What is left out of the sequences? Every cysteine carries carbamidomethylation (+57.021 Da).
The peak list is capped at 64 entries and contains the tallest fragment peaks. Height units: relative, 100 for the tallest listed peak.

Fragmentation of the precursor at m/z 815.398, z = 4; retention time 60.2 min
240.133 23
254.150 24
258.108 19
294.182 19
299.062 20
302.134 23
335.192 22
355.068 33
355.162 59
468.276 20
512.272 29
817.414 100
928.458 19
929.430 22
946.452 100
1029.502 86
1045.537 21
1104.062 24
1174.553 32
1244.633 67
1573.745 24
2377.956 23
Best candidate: LTATVQESSEQPITEAPAADSSVENNSANAVK, probability 60%
Neutral mass: 3257.563 Da
Ions assigned:
240.133 23 internal APA
254.150 24 none
258.108 19 internal QE
294.182 19 none
299.062 20 none
302.134 23 internal TEA
335.192 22 none
355.068 33 none
355.162 59 internal EQP
468.276 20 b5-H2O+
512.272 29 internal PITEA
817.414 100 y8+
928.458 19 y9-H2O+
929.430 22 y9-NH3+
946.452 100 y9+
1029.502 86 none
1045.537 21 y10+
1104.062 24 none
1174.553 32 b11+
1244.633 67 none
1573.745 24 y16+
2377.956 23 none

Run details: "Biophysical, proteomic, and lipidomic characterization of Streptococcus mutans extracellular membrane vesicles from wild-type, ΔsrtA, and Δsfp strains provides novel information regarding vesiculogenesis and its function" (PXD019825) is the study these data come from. The biological source of the sample is Streptococcus mutans serotype C. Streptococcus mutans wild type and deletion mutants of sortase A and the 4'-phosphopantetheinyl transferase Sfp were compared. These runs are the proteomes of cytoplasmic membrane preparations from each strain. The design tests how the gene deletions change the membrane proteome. Recorded for this sample: material: cytoplasmic membrane; medium: Terleckyj defined medium; genotype: srtA deletion. Proteins were proteolysed with trypsin. The measurements were made on Q Exactive HF.